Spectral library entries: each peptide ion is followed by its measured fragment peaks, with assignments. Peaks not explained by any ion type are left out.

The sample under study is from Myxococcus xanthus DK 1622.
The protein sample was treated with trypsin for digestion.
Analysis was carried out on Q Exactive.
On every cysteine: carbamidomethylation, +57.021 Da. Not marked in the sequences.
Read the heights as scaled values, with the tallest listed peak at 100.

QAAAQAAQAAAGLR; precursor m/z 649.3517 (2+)
101.071	30	a1+
115.087	6	int AA-CO
143.081	11	int AA
172.108	37	a2+
175.119	34	y1+
182.092	30	b2-H2O+
183.076	13	b2-NH3+
200.103	78	b2+
253.129	21	b3-H2O+
254.113	40	b3-NH3+
271.140	66	b3+
324.166	22	b4-H2O+
325.149	35	b4-NH3+
345.224	13	y3+
416.262	18	y4+
452.226	11	b5-H2O+
453.208	24	b5-NH3+
487.298	20	y5+
524.244	26	b6-NH3+
558.335	36	y6+
640.347	85	prec-H2O++
669.361	6	y7-NH3+
686.395	40	y7+
757.430	85	y8+
828.468	100	y9+
939.498	14	y10-NH3+
956.528	61	y10+
1027.566	48	y11+
1098.599	53	y12+
Confidence: confident, 99%

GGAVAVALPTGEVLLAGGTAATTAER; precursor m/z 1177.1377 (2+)
175.119	3	y1+
186.087	3	b3+
242.150	4	int AVA
257.160	3	a4+
270.182	1	int VAV
285.156	4	b4+
299.171	3	int GAVA
328.198	7	a5+
341.217	2	int AVAV
355.235	2	int AVAL
356.192	19	b5+
385.172	3	int PTGE
455.260	8	b6+
484.240	3	int PTGEV
498.307	5	a7+
508.289	2	b7-H2O+
526.298	21	b7+
577.294	1	y5+
597.321	3	int PTGEVL
611.386	3	a8+
621.375	2	b8-H2O+
639.381	8	b8+
719.372	2	y7+
857.953	1	y18++
877.438	3	y9+
934.455	12	y10+
1005.494	12	y11+
1118.574	7	y12+
1231.664	8	y13+
1330.720	4	y14+
1459.780	2	y15+
1516.800	4	y16+
1617.833	3	y17+
1696.894	5	y18-H2O+
1714.895	100	y18+
1827.985	14	y19+
1899.023	16	y20+
1998.072	3	y21+
Confidence: confident, 99%

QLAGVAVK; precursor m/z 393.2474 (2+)
72.082	100	imm. V
84.045	21	imm. Q-NH3
84.082	21	imm. K-NH3
86.097	94	imm. L/I
101.071	11	a1+
129.066	16	int AG
129.102	43	y1-H2O+
130.086	29	y1-NH3+
143.118	10	int VA-CO
147.113	65	y1+
171.113	5	int VA
214.155	27	a2+
224.139	10	b2-H2O+
225.124	9	b2-NH3+
228.134	23	int AGV
242.150	5	b2+
246.181	21	y2+
296.160	13	b3-NH3+
299.171	18	int AGVA
299.208	6	y3-H2O+
317.219	30	y3+
353.182	6	b4-NH3+
384.242	48	prec-H2O++
416.288	9	y4+
451.265	16	b5-H2O+
452.255	5	b5-NH3+
473.309	31	y5+
522.304	36	b6-H2O+
544.345	39	y6+
Confidence: confident, 99%

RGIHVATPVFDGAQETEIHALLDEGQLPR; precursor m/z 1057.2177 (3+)
272.172	38	y2+
385.256	9	y3+
563.345	10	b5+
570.340	39	y5+
624.838	50	y11++
634.382	10	b6+
681.380	10	y12++
681.882	12	y12++ isotope
699.380	60	y6+
735.425	31	b7+
789.906	26	b15++
796.430	11	y14++
814.406	44	y7+
831.422	9	b16-H2O++
895.945	21	b17-H2O++
904.949	28	b17++
927.487	50	y8+
961.488	35	b18++
989.009	24	y18++
1030.029	42	b19++
1040.575	81	y9+
1051.202	25	prec-H2O+++
1051.552	56	prec-NH3+++
1065.539	44	b20++
1111.613	97	y10+
1122.080	25	b21++
1193.646	46	b11+
1236.132	28	b23++
1248.668	100	y11+
1303.679	54	b13-H2O+
1321.691	10	b13+
1361.752	34	y12+
1578.801	9	b15+
1808.895	25	b17+
1921.980	34	b18+
Confidence: confident, 99%

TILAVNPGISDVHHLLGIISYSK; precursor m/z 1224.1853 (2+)
185.128	20	int LA
187.144	46	a2+
215.139	70	b2+
234.144	18	y2+
284.196	14	int LAV
285.156	6	int AVN
328.223	76	b3+
371.266	7	a4+
381.250	15	b4-H2O+
397.208	15	y3+
398.240	6	int LAVN
399.260	88	b4+
470.332	5	a5+
480.318	15	b5-H2O+
484.241	37	y4+
498.328	19	b5+
597.324	25	y5+
612.369	8	b6+
710.417	5	y6+
767.430	27	y7+
880.515	15	y8+
918.502	50	y17++
975.527	25	y18++
993.596	15	y9+
1025.060	7	y19++
1060.576	8	y20++
1117.121	17	y21++
1130.659	31	y10+
1215.674	6	prec-NH3++
1267.713	22	y11+
1366.793	24	y12+
1454.779	7	b14+
1481.820	6	y13+
1568.846	31	y14+
1680.934	6	b16+
1681.930	7	y15+
1738.947	21	y16+
1817.982	5	y17-H2O+
1835.997	100	y17+
1933.019	12	y18-NH3+
1950.050	36	y18+
Confidence: confident, 99%